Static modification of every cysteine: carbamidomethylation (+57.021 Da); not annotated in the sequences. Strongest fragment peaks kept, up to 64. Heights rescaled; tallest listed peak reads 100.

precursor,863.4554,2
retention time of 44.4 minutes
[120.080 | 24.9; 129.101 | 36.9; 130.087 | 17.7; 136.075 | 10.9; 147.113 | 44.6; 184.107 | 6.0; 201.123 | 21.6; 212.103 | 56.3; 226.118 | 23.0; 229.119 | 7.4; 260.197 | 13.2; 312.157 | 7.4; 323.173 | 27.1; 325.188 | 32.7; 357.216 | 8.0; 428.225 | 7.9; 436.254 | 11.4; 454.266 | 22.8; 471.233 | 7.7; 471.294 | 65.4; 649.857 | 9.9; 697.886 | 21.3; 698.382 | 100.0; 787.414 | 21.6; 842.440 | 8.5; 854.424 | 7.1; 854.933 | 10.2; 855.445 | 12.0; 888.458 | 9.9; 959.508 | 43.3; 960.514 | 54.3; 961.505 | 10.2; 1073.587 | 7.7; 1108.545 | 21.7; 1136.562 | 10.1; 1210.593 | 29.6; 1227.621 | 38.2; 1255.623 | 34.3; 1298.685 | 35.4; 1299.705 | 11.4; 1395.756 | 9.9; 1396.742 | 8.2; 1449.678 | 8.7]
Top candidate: [+43.0058]-RVEPYVTYGFPNLK, 80%; none of these, 20%
Observed mass: 1724.896 Da
Annotated peaks:
120.080 → immonium F
129.101 → y1-H2O
130.087 → y1-NH3
136.075 → immonium Y
147.113 → y1
260.197 → y2
325.188 → internal PNL
357.216 → y3-NH3
428.225 → b3
454.266 → y4-NH3
471.294 → y4
787.414 → b6
854.933 → precursor-NH3^2
888.458 → b7
1108.545 → b9
1227.621 → a10
1255.623 → b10
1298.685 → y11
1449.678 → b12-NH3

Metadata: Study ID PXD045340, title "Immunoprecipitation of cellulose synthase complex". Sample origin: Arabidopsis thaliana. 10-day-old seedlings homogenised in Co-IP buffer; 5 mg protein incubated with GFP-Trap A beads, washed, on-bead trypsin digestion with DTT reduction and iodoacetamide alkylation; LC-MS/MS on Q Exactive; Proteome Discoverer 2.4 search. The sample: material: seedlings; genotype: expressing LTi6b-GFP; treatment: control bait LTi6b-GFP; time: 10 days old; extract: GFP-Trap immunoprecipitation, on-bead trypsin digest. The digestion used trypsin. Fragmentation by HCD; spectra measured on Q Exactive.